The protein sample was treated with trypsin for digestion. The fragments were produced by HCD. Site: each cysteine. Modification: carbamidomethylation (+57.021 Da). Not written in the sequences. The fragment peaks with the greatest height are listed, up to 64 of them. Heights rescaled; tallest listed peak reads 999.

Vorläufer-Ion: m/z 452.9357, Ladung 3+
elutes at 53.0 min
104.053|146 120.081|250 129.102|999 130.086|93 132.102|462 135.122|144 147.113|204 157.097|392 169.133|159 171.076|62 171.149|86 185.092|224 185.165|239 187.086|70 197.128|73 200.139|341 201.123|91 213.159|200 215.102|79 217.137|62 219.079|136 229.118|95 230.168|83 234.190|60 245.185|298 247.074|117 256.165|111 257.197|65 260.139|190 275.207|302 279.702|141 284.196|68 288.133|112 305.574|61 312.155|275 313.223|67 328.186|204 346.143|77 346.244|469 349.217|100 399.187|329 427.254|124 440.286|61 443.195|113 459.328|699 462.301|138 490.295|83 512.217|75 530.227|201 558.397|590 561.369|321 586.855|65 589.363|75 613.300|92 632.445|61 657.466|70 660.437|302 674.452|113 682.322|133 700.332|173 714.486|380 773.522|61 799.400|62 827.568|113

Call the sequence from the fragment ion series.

The neutral mass of the precursor (m/z 452.9357, 3+) is 1355.785 Da.

y series, read from the C-terminus, starting from water plus a proton (19.018):
y1 147.113: +128.095 = K
y2 275.207: +128.094 = K
y3 346.244: +71.037 = A
y4 459.328: +113.084 = L/I
y5 558.397: +99.069 = V
y6 657.466: +99.069 = V
y7 714.486: +57.020 = G
y8 827.568: +113.082 = L/I
The gap from the last y ion to the whole peptide (MH+) is 529.22, which corresponds to an unassigned stretch

b series, N-terminal residue first, counted from a proton (1.007):
b2 185.092: +184.085 = maybe P + S; order not shown
b4 399.187: +214.095 = maybe D + V; order not shown
b5 530.227: +131.040 = M
b7 700.332: +170.105 = maybe A + V, or G + L/I; order not shown
b8 799.400: +99.068 = V

Partial sequence: <gap 184.085><gap 214.095>MLGVVLAKK. I and L are not distinguished.

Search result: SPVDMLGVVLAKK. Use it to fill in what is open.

184.085: SP, 184.085 by calculation
214.095: VD, 214.095 by calculation
Its calculated mass is 1355.785 Da, and the precursor gives 1355.785.

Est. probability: 0.99
Marked peaks:
| m/z | ion |
|---|---|
| 147.113 | y1 |
| 275.207 | y2 |
| 346.244 | y3 |
| 459.328 | y4 |
| 230.168 | y4^2 |
| 558.397 | y5 |
| 279.702 | y5^2 |
| 657.466 | y6 |
| 714.486 | y7 |
| 827.568 | y8 |
| 586.855 | y11^2 |
| 185.092 | b2 |
| 399.187 | b4 |
| 530.227 | b5 |
| 700.332 | b7 |
| 799.400 | b8 |
| 129.102 | y1-H2O |
| 130.086 | y1-NH3 |
| 257.197 | y2-H2O |
| 512.217 | b5-H2O |
| 682.322 | b7-H2O |
| 157.097 | a2 |
| 256.165 | a3 |
| 169.133 | internal PV-CO |
| 185.165 | internal VL-CO |
| 197.128 | internal PV |
| 200.139 | internal AK |
| 213.159 | internal VL |
| 215.102 | internal VD |
| 219.079 | internal DM-CO |
| 247.074 | internal DM |
| 284.196 | internal VLA |
| 312.155 | internal PVD |
| 313.223 | internal LAK |
| 346.143 | internal VDM |
| 443.195 | internal PVDM |
| 613.300 | internal PVDMLG |
| 104.053 | imm M |